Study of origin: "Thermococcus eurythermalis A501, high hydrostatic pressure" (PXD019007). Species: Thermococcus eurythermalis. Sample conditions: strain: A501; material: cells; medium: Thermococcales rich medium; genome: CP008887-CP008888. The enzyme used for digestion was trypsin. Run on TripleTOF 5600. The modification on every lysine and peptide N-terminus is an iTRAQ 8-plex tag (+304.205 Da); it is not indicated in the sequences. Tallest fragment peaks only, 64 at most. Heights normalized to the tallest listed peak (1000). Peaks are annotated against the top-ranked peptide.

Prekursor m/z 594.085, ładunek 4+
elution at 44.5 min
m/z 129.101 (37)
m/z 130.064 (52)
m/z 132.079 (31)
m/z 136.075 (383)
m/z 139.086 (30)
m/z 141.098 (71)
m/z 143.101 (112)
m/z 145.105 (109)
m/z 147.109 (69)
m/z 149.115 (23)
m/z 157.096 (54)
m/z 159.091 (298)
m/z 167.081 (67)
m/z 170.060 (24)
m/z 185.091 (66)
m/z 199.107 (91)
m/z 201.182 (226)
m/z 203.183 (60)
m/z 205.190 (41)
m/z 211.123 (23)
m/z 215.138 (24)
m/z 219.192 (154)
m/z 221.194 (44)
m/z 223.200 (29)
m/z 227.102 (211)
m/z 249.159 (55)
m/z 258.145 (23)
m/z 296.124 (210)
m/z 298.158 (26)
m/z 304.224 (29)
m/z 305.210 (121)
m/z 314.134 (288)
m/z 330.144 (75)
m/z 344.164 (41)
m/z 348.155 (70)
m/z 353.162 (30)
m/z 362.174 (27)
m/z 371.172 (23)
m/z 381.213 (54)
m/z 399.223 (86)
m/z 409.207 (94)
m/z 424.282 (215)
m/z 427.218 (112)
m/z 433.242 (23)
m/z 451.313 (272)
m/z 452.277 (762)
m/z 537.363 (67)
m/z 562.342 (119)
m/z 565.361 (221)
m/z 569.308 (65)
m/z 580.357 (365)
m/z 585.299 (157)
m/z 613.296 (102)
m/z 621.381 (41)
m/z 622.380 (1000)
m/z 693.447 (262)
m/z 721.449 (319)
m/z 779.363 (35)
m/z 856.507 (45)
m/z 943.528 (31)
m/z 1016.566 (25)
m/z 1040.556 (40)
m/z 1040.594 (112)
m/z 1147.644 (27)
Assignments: 451.313 (y1), 580.357 (y2), 693.447 (y3), 856.507 (y4), 943.528 (y5), 1040.594 (y6), 452.277 (b1), 565.361 (b2), 622.380 (b3), 721.449 (b4), 1147.644 (b8), 562.342 (y2-H2O), 1016.566 (b7-H2O), 424.282 (a1), 537.363 (a2), 129.101 (int GV-CO), 157.096 (int GV), 167.081 (int PS-H2O), 185.091 (int PS), 199.107 (int PE-CO), 227.102 (int PE), 296.124 (int PES-H2O), 314.134 (int PES), 330.144 (int PSY-H2O), 348.155 (int PSY), 427.218 (int PESL), 613.296 (int PESLW), 136.075 (imm Y), 159.091 (imm W), 305.210 (intact tag)
What it could be:
#1 FIGVPESLWPSYIEK: 0.99
Molecular formula: C100[13C]14H173N23[15N]2O29
Bonds covered: 11 of 14
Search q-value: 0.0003
Protein: ABC transporter substrate-binding protein (TEU_08000, A0A097QUX1)
Residues: 72-86
Organism: Thermococcus eurythermalis
Observed mass: 2372.311 Da